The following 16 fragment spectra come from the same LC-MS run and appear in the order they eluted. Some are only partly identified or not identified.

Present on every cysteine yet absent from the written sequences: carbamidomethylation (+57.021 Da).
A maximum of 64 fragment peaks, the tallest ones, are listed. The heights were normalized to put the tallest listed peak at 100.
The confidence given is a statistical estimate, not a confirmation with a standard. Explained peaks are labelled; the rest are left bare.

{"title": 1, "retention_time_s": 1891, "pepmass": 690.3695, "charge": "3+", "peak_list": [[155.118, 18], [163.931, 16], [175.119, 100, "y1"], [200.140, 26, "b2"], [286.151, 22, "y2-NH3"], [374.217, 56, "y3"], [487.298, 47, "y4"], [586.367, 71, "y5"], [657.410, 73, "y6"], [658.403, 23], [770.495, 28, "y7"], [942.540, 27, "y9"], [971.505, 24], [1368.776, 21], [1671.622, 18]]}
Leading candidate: KACQGRPVTEGDLAVLAQR (confidence 0.90)
Modifications: only the fixed ones; Share of listed intensity explained: 79%; Order taken from the database: K1-A2, C3-E10, G11-D12, A17-Q18

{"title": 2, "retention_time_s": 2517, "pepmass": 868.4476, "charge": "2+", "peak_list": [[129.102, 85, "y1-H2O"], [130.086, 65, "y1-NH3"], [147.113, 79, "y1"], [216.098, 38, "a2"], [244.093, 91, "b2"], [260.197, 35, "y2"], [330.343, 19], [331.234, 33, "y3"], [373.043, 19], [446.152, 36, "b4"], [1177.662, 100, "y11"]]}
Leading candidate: NESDLGGYKDVQVAIK (confidence 0.90)
Modifications: none; Share of listed intensity explained: 94%; Order taken from the database: N1-E2, S3-D4, G6-V13

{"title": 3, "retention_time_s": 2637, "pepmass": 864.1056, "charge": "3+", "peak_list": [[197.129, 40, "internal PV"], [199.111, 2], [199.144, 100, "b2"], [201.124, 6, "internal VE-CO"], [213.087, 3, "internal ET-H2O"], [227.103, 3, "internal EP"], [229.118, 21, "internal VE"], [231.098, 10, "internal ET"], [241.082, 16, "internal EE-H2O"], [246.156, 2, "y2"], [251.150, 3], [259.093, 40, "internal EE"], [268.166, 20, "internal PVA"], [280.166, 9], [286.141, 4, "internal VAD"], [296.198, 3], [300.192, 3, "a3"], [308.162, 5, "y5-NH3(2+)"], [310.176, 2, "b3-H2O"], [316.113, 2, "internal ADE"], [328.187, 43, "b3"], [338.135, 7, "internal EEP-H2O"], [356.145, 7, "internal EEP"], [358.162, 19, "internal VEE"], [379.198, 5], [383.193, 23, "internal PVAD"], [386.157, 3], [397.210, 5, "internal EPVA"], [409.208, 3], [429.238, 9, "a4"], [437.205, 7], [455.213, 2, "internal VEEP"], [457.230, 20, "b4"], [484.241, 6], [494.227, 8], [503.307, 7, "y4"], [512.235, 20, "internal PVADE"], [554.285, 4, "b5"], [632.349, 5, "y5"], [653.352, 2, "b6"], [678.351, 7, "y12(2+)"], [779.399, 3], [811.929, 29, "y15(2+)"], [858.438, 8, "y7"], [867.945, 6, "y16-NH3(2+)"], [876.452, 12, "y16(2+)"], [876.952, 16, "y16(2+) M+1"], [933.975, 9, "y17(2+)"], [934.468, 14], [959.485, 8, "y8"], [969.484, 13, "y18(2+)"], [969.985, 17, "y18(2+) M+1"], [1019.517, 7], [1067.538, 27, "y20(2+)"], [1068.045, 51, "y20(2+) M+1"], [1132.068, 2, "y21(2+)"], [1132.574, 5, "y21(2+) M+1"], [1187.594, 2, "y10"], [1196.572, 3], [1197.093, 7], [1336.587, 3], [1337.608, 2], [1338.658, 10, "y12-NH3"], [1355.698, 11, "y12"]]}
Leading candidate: VVEEPVADEPVAPAVETPEETRAR (confidence 0.99)
Modifications: none; Share of listed intensity explained: 89%; Order taken from the database: P10-A12, P13-A14, V15-E16, P18-E19, T21-R22, A23-R24

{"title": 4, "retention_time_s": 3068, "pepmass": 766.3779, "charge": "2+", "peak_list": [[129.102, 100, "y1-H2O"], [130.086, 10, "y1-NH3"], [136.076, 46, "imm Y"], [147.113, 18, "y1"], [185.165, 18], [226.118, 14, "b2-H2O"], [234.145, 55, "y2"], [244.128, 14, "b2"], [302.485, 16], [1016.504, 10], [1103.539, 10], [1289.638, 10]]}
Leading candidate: KDWSYDGIVAYSK (confidence 0.90)
Modifications: none; Share of listed intensity explained: 80%; Order taken from the database: K1-D2, W3-Y11

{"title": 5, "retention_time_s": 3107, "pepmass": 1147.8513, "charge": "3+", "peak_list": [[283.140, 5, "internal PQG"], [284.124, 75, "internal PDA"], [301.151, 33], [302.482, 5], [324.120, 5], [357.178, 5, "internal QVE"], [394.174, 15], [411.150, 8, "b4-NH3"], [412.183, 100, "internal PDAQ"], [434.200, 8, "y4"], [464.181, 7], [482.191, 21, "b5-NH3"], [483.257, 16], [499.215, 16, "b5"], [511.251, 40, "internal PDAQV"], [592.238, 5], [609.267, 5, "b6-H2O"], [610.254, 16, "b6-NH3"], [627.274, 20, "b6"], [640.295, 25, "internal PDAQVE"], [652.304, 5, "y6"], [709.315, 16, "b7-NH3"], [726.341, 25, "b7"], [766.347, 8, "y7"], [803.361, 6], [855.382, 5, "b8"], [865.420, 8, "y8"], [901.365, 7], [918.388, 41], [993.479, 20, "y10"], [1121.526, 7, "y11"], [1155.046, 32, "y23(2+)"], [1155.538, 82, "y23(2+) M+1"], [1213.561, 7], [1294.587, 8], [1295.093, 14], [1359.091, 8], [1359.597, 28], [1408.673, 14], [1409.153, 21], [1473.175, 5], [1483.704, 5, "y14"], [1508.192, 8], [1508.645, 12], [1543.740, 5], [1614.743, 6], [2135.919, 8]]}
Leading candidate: TNPDAQVEYDPQGSGGGRESFQQGAVNFAGSDR (confidence 0.90)
Modifications: none; Share of listed intensity explained: 66%; Order taken from the database: T1-A5, Y9-D10, P11-E19, S20-Q22, G24-A25, F28-A29, G30-R33

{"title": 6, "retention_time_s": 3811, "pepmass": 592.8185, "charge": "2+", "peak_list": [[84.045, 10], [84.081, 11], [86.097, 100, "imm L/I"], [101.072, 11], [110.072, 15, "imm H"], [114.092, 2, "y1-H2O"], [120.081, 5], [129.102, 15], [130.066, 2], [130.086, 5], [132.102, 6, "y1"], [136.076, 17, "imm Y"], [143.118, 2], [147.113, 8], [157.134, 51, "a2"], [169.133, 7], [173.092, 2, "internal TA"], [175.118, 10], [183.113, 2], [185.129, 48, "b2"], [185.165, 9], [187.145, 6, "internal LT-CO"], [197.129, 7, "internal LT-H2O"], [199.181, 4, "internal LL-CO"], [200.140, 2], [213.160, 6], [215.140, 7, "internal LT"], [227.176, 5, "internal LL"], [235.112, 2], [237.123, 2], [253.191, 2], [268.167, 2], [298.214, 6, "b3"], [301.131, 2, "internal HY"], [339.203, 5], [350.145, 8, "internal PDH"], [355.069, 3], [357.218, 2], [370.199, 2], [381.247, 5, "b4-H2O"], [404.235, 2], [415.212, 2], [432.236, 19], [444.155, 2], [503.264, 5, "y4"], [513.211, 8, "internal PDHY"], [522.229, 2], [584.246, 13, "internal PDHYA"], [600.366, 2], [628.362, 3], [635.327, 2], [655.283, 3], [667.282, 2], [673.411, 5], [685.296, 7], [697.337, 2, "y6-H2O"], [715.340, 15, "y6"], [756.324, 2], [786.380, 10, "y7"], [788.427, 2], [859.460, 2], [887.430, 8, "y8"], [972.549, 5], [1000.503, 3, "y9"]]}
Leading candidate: ALLTAPDHYAI (confidence 0.99)
Modifications: none; Share of listed intensity explained: 66%; Order taken from the database: A1-L2, P6-D7, H8-A10

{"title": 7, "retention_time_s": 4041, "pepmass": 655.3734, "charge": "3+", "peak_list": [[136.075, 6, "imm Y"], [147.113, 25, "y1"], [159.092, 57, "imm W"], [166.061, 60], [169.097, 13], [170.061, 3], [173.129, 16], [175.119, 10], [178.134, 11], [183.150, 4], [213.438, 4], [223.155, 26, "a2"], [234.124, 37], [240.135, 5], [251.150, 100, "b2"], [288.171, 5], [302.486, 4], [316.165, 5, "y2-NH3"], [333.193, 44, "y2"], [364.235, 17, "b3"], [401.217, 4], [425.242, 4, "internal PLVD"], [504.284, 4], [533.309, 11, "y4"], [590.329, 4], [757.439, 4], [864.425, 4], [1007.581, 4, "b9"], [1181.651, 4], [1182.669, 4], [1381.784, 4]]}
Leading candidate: IHLAYRPGVPLVDTVWK (confidence 0.90)
Modifications: none; Share of listed intensity explained: 59%; Order taken from the database: I1-H2, A4-V9, P10-D13, T14-V15

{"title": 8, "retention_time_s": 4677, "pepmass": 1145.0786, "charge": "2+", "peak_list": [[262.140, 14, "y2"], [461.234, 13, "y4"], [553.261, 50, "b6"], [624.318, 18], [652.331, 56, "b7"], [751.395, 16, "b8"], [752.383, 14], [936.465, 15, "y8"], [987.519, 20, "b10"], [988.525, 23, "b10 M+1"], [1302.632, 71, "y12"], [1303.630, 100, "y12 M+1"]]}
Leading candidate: [Gln->pyro-Glu]-QLVDGGVVVHPGPDALQYAQDK (confidence 0.90)
Modifications: cyclisation to pyroglutamate on the N-terminus; Share of listed intensity explained: 92%; Order taken from the database: Q1-G6, V9-H10, P11-D14, A15-Y18, A19-Q20, D21-K22

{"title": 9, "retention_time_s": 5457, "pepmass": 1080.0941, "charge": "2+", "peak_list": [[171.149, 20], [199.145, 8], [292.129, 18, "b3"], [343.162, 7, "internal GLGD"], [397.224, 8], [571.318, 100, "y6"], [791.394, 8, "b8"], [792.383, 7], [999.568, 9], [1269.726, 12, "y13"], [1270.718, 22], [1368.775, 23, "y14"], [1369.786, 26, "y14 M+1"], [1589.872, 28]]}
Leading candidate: YAGLGDTIVATVKDAIPGGNVK (confidence 0.60)

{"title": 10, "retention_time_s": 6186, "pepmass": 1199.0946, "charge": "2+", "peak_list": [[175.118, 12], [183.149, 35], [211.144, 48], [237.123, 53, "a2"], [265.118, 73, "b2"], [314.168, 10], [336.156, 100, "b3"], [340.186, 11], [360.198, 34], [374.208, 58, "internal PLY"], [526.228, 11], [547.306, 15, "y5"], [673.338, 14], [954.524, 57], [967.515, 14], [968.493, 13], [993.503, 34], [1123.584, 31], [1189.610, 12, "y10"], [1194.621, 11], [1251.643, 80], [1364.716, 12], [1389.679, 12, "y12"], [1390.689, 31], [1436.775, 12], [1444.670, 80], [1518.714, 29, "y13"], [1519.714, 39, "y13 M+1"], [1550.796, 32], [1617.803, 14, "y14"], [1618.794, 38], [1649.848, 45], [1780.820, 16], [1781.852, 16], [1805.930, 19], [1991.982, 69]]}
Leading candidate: TYAAPLYVEAEFMNHLTGEIK (confidence 0.90)
Modifications: none; Share of listed intensity explained: 34%; Order taken from the database: T1-Y2, A4-Y7, A10-E11, F12-L16, T17-K21

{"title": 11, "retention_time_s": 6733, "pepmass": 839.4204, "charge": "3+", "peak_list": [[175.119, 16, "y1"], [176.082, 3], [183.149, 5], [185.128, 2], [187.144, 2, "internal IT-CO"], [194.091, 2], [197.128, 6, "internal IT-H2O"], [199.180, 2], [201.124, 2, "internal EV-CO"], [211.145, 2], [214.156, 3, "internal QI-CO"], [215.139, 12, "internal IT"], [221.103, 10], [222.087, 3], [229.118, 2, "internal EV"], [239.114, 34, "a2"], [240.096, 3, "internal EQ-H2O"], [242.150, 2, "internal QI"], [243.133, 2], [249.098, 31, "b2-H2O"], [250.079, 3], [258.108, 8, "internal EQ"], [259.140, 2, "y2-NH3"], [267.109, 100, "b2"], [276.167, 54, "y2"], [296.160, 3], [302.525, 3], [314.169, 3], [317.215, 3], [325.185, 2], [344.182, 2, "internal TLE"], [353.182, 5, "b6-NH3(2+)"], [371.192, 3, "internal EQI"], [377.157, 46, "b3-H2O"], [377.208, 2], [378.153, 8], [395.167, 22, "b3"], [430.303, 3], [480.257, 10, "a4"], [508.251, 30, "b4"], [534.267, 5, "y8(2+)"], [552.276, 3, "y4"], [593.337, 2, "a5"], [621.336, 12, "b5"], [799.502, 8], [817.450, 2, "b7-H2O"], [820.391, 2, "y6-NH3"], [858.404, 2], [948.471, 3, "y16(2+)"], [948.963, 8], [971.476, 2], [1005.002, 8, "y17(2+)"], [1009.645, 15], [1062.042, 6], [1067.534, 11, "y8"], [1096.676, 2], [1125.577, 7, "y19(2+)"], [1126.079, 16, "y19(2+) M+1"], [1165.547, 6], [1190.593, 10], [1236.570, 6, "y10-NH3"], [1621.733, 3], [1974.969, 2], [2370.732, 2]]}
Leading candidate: HEQIITLEAEVADMVERFETR (confidence 0.90)
Modifications: none; Share of listed intensity explained: 79%; Order taken from the database: H1-E2, T6-D13, M14-R17, F18-E19
Probable second peptide in the scan: EIAAGSDLDVYSEASPLGQAILGLK (3+, m/z 839.77): b2 243.133, b3 314.169, y4 430.303, y8 799.502, y10 1009.645, y11 1096.676

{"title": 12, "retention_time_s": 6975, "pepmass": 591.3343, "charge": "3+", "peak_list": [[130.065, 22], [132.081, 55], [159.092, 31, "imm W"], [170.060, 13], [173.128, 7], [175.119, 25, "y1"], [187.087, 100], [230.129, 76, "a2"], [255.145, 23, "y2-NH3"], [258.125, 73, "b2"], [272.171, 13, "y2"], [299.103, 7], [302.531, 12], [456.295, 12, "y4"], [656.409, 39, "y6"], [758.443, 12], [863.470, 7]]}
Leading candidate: AWEFVDRLVSLALPR (confidence 0.90)
Modifications: none; Share of listed intensity explained: 56%; Order taken from the database: A1-W2, E3-V9, S10-L11, A12-L13

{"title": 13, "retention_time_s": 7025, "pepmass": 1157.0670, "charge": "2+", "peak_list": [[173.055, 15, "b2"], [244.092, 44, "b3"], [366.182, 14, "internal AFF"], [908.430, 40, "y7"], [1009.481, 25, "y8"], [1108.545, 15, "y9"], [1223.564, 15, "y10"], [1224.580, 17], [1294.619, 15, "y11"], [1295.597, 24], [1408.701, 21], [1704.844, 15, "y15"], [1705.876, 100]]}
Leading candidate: DGAFFAPTVLADVTPEMNVYR (confidence 0.90)
Modifications: none; Share of listed intensity explained: 55%; Order taken from the database: D1-G2, F4-A6, P7-L10, P15-R21

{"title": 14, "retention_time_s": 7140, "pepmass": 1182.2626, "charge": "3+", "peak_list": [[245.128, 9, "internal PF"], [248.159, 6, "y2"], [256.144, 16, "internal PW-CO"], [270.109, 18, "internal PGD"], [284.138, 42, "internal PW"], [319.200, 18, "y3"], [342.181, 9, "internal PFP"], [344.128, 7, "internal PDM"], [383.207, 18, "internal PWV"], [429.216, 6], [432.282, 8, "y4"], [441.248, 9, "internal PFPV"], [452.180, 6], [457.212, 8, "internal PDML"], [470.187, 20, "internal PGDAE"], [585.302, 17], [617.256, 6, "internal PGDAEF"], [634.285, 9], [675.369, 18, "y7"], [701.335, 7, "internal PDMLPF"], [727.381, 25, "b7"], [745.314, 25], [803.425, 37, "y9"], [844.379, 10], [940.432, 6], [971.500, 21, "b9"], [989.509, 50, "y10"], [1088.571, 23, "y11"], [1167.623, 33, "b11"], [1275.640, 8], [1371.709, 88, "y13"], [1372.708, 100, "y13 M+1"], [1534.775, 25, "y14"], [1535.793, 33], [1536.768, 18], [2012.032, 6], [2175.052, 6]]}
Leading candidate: AAKPDMLPFPVPGDAEFQVYPWVWGAGGEIATK (confidence 0.90)
Modifications: none; Share of listed intensity explained: 81%; Order taken from the database: A1-L7, P8-F9, P10-V11, P12-V19, P21-W22, G25-A26, G27-E29, T32-K33

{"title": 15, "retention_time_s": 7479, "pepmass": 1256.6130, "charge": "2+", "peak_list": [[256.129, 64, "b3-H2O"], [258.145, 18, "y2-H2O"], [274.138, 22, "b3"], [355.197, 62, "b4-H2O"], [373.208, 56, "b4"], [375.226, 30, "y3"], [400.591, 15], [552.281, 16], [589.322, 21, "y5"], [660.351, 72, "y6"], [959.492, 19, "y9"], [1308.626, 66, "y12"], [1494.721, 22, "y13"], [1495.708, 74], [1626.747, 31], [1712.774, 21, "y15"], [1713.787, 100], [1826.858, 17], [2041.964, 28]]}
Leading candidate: VSSVVSQLSMWSFDEAVADVVEK (confidence 0.90)
Modifications: none; Share of listed intensity explained: 63%; Order taken from the database: V1-S3, V5-L8, S9-M10, S12-D14, E15-V17, D19-V20, V21-K23

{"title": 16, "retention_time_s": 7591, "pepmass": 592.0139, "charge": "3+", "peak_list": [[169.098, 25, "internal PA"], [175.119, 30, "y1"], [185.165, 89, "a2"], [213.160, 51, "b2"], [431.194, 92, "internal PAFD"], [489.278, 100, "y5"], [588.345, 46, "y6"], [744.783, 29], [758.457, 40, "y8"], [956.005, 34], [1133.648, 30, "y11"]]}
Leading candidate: LVLFPAFDLGLVTAAAR (confidence 0.90)
Modifications: none; Share of listed intensity explained: 89%; Order taken from the database: L1-V2, L3-A6, F7-L9, G10-L11, T13-A16

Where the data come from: Source species: Microbacterium sp. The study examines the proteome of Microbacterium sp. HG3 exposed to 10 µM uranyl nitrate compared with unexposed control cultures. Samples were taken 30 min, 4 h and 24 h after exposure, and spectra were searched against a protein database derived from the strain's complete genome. Sample details: strain: HG3. Enzyme used for proteolysis: trypsin. The instrument used was Q Exactive HF.